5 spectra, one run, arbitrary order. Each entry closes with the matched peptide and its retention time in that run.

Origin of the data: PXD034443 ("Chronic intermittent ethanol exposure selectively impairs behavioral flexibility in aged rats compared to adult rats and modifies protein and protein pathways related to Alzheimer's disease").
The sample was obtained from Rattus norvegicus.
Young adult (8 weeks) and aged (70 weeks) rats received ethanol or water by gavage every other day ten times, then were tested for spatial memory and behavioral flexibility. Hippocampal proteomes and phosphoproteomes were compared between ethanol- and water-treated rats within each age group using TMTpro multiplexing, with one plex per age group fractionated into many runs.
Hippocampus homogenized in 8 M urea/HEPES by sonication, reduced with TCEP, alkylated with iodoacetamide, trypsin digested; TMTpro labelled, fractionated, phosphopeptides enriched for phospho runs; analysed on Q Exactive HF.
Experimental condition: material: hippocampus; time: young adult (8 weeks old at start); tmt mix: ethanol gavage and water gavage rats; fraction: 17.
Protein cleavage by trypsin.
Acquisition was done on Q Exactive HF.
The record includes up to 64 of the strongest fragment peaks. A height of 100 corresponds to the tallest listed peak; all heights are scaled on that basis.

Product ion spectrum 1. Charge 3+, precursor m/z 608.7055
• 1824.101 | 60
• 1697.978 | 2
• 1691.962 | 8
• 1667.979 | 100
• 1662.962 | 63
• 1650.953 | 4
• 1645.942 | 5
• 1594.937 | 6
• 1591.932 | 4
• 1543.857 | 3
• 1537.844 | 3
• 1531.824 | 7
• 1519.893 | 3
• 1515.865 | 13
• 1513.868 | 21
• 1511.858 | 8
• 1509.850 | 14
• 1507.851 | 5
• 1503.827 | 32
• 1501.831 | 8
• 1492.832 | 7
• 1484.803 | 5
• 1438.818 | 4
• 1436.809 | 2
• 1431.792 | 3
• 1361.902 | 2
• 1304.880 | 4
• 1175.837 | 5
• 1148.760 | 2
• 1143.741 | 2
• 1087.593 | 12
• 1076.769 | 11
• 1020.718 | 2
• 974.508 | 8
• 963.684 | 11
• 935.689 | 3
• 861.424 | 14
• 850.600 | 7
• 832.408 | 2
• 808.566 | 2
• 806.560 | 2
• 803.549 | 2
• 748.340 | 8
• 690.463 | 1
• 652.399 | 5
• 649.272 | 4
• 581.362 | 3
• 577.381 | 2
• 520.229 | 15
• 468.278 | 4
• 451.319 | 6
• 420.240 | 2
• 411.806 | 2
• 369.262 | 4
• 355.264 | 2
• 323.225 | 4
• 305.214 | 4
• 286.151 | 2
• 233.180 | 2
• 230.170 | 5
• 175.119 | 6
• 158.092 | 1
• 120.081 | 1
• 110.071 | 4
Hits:
1. [TMTpro]-K[TMTpro]LIIVEGC[Carbamidomethyl]QR (confidence 99%)
Labelled peaks: 175.119 -> y1, 520.229 -> y4, 649.272 -> y5, 748.340 -> y6, 861.424 -> y7, 974.508 -> y8, 1087.593 -> y9, 369.262 -> b1^2+, 850.600 -> b2, 963.684 -> b3, 1076.769 -> b4, 1175.837 -> b5, 1304.880 -> b6, 1361.902 -> b7, 158.092 -> y1-NH3, 286.151 -> y2-NH3, 935.689 -> a3, 1824.101 -> p, 305.214 -> tag ion
Recorded at 51.7 min

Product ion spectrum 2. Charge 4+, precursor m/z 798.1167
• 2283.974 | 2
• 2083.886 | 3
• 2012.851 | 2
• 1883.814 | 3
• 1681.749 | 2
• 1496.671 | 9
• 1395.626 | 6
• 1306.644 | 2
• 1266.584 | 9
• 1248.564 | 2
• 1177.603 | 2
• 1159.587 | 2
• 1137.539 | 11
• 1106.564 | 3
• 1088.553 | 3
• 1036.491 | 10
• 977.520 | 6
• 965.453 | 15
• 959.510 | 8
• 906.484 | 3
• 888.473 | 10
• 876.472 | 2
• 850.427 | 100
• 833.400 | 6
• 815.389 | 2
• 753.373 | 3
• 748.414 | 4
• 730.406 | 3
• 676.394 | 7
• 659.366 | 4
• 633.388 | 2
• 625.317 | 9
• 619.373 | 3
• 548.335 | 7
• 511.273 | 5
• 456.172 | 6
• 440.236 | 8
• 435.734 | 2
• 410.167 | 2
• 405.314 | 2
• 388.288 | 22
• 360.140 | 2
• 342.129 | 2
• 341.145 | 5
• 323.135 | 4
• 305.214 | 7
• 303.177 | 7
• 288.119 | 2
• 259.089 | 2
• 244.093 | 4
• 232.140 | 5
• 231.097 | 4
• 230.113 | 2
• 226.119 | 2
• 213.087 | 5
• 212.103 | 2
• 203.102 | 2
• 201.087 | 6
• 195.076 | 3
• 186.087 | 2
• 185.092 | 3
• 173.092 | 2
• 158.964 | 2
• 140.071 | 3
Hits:
1. ETQDK[TMTpro]AEAESDGQTEETADPQNAHAGR (confidence 99%)
Labelled peaks: 232.140 -> y2, 303.177 -> y3, 440.236 -> y4, 511.273 -> y5, 625.317 -> y6, 753.373 -> y7, 850.427 -> y8, 965.453 -> y9, 1036.491 -> y10, 1137.539 -> y11, 1266.584 -> y12, 1395.626 -> y13, 1496.671 -> y14, 1681.749 -> y16, 1883.814 -> y18, 2012.851 -> y19, 2083.886 -> y20, 2283.974 -> y22, 231.097 -> b2, 906.484 -> b5, 977.520 -> b6, 1106.564 -> b7, 1177.603 -> b8, 1306.644 -> b9, 833.400 -> y8-NH3, 1248.564 -> y12-H2O, 213.087 -> b2-H2O, 341.145 -> b3-H2O, 342.129 -> b3-NH3, 456.172 -> b4-H2O, 888.473 -> b5-H2O, 959.510 -> b6-H2O, 1088.553 -> b7-H2O, 1159.587 -> b8-H2O, 203.102 -> a2, 173.092 -> TA internal, 186.087 -> GQ internal, 201.087 -> AE internal, 212.103 -> TQ-H2O internal, 226.119 -> PQ internal, 230.113 -> TQ internal, 244.093 -> QD internal, 288.119 -> AES internal, 360.140 -> TEE internal, 548.335 -> DK[TMTpro] internal, 619.373 -> DK[TMTpro]A internal, 633.388 -> K[TMTpro]AE internal, 676.394 -> QDK[TMTpro] internal, 748.414 -> DK[TMTpro]AE internal, 305.214 -> tag ion
Recorded at 24.2 min

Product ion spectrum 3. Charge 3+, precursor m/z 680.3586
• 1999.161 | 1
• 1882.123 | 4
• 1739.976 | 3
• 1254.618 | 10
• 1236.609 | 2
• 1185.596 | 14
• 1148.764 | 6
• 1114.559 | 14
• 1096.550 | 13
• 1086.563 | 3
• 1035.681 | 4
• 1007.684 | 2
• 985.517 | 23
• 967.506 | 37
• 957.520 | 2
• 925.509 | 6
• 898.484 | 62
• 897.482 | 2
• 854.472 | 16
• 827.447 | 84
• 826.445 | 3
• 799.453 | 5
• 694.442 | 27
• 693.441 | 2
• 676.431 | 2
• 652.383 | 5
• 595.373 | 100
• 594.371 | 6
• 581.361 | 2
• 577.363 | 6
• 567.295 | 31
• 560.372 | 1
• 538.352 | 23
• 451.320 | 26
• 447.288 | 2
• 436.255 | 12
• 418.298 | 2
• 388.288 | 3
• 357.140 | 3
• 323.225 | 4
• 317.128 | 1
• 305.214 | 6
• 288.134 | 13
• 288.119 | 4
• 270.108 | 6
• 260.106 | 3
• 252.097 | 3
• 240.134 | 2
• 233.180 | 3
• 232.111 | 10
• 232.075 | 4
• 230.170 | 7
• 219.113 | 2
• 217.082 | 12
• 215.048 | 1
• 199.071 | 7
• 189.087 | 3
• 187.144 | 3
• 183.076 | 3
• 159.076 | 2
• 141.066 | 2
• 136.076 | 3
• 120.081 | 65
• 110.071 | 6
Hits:
1. [TMTpro]-MMLFASEAC[Carbamidomethyl]VGSK[TMTpro] (confidence 99%)
Labelled peaks: 451.320 -> y1, 538.352 -> y2, 595.373 -> y3, 694.442 -> y4, 854.472 -> y5, 925.509 -> y6, 436.255 -> b1, 567.295 -> b2, 827.447 -> b4, 898.484 -> b5, 985.517 -> b6, 1114.559 -> b7, 1185.596 -> b8, 577.363 -> y3-H2O, 676.431 -> y4-H2O, 967.506 -> b6-H2O, 1096.550 -> b7-H2O, 652.383 -> a3, 799.453 -> a4, 957.520 -> a6, 1086.563 -> a7, 141.066 -> AS-H2O internal, 159.076 -> AS internal, 189.087 -> SE-CO internal, 199.071 -> SE-H2O internal, 217.082 -> SE internal, 219.113 -> FA internal, 232.075 -> AC[Carbamidomethyl] internal, 232.111 -> C[Carbamidomethyl]V-CO internal, 260.106 -> C[Carbamidomethyl]V internal, 270.108 -> ASE-H2O internal, 288.119 -> ASE internal, 317.128 -> C[Carbamidomethyl]VG internal, 120.081 -> imm F, 305.214 -> tag ion
Recorded at 81.2 min

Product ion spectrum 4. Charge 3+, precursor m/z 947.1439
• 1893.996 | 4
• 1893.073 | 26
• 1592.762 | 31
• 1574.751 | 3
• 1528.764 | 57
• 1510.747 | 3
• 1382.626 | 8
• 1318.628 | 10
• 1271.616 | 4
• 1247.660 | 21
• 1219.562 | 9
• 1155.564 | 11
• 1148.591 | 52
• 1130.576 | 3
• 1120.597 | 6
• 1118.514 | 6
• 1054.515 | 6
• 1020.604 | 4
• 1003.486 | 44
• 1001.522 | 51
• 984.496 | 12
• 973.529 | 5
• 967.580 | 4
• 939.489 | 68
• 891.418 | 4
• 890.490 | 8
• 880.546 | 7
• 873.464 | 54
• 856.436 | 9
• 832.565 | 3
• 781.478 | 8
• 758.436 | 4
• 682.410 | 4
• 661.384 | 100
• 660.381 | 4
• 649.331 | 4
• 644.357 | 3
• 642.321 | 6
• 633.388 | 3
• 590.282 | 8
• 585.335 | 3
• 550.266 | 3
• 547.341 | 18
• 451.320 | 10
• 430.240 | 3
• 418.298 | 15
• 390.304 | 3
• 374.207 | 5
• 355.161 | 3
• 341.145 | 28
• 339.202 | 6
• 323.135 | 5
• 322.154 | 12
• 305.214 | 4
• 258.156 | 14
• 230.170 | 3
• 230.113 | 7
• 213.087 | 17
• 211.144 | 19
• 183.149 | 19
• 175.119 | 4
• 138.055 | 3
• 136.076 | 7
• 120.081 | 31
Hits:
1. [TMTpro]-IENPN[Deamidated]QFVPLYTDPQEVLDM[Oxidation]R (confidence 99%)
Labelled peaks: 175.119 -> y1, 322.154 -> y2, 550.266 -> y4, 649.331 -> y5, 1003.486 -> y8, 1118.514 -> y9, 1219.562 -> y10, 1382.626 -> y11, 1592.762 -> y13, 418.298 -> b1, 547.341 -> b2, 661.384 -> b3, 758.436 -> b4, 873.464 -> b5, 1001.522 -> b6, 1148.591 -> b7, 1247.660 -> b8, 258.156 -> y2-CH4SO, 585.335 -> y5-CH4SO, 939.489 -> y8-CH4SO, 1054.515 -> y9-CH4SO, 1155.564 -> y10-CH4SO, 1318.628 -> y11-CH4SO, 1528.764 -> y13-CH4SO, 1574.751 -> y13-H2O, 644.357 -> b3-NH3, 856.436 -> b5-NH3, 984.496 -> b6-NH3, 1130.576 -> b7-H2O, 390.304 -> a1, 633.388 -> a3, 973.529 -> a6, 1120.597 -> a7, 183.149 -> PL-CO internal, 211.144 -> PL internal, 213.087 -> PN[Deamidated] internal, 323.135 -> ENP-H2O internal, 341.145 -> ENP internal, 355.161 -> PQE internal, 374.207 -> PLY internal, 590.282 -> PLYTD internal, 120.081 -> imm F, 136.076 -> imm Y, 305.214 -> tag ion
Recorded at 94.9 min

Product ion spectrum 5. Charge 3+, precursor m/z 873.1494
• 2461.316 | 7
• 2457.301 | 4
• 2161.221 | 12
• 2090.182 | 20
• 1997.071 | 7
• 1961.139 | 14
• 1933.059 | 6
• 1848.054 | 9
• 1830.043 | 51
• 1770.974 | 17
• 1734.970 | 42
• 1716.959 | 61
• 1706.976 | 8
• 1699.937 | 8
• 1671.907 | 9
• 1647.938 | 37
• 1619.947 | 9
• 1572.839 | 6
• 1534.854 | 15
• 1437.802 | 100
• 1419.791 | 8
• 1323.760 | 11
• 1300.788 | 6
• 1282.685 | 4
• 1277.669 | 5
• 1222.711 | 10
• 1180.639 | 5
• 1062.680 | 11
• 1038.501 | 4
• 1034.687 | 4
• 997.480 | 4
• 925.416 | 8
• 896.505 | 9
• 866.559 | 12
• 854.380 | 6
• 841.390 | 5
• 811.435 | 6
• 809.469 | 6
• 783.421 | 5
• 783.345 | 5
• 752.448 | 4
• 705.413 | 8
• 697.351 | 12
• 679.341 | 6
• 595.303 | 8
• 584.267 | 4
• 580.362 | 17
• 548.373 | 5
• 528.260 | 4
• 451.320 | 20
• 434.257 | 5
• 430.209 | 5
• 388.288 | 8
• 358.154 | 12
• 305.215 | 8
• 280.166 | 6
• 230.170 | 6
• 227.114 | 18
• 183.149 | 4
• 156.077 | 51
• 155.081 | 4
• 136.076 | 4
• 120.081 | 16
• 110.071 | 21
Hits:
1. [TMTpro]-EK[TMTpro]PVC[Carbamidomethyl]TNPLSILEAVMAH (confidence 99%)
Labelled peaks: 156.077 -> y1, 227.114 -> y2, 358.154 -> y3, 528.260 -> y5, 1180.639 -> y11, 434.257 -> b1, 866.559 -> b2, 1062.680 -> b4, 1222.711 -> b5, 1323.760 -> b6, 1437.802 -> b7, 1534.854 -> b8, 1647.938 -> b9, 1734.970 -> b10, 1848.054 -> b11, 1961.139 -> b12, 2090.182 -> b13, 2161.221 -> b14, 1419.791 -> b7-H2O, 1716.959 -> b10-H2O, 1830.043 -> b11-H2O, 1034.687 -> a4, 1619.947 -> a9, 1706.976 -> a10, 110.071 -> imm H, 305.215 -> tag ion
Recorded at 99.7 min